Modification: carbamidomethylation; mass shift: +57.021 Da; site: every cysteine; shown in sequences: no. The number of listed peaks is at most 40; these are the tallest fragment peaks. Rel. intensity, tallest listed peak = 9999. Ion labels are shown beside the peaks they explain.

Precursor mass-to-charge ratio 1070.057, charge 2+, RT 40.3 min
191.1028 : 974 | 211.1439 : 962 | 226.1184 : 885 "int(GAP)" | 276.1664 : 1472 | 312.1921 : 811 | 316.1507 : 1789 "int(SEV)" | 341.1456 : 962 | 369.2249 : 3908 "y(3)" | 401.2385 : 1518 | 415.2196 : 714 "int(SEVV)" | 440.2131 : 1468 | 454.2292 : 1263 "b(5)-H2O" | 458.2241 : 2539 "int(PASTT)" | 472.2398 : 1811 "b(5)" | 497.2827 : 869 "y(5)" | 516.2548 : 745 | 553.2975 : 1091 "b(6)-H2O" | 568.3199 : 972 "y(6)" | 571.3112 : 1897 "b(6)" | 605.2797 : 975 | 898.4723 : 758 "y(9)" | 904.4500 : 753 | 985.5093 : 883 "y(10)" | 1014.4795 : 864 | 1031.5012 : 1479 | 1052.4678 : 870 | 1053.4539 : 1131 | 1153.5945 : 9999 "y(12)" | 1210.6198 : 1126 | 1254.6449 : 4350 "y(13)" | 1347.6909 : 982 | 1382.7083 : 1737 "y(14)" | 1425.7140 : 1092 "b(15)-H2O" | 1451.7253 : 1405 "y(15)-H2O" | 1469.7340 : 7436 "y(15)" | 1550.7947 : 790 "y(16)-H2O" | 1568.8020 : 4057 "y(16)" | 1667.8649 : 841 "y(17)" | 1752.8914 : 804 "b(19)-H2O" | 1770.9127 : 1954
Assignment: AAISEVVSQTPASTTQAGAPPR (near certain, 99%)
PTMs: none
Share of listed intensity explained: 73%
Cleavages seen: 11 of 21
Order not shown by the fragments: A1-E5, P11-A12, T14-Q16, G18-A19, P20-R22

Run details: organism=Homo sapiens. Sample conditions: clinical group: histologically normal; time: adult; material: CD4+ T cells; extract: basic reversed-phase peptide fractionation; method: basic reversed-phase fractionation, LTQ Orbitrap Elite; fraction: 05. The experiment used HCD for fragmentation.